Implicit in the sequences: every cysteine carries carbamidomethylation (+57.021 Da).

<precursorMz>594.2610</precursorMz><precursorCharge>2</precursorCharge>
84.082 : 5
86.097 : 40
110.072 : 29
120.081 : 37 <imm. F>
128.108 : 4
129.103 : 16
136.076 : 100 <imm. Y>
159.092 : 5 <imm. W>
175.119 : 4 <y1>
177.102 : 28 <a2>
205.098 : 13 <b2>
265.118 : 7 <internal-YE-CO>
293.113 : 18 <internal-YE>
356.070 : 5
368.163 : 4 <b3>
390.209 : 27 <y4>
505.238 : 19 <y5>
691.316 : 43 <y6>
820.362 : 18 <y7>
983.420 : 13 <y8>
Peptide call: GFYEWDASGR
Assignment confidence: firm, 99%
Mods: none
Formula: C54H70N14O17
Calculated mass: 1186.5043 Da
Explained intensity: 77%
Backbone bonds with an ion: 6 of 9
Measured neutral mass: 1186.507 Da

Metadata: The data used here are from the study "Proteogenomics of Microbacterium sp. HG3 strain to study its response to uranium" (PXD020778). Organism of origin: Microbacterium sp. Conditions of this sample: strain: HG3. enzyme=trypsin. Note that the instrument was Q Exactive HF.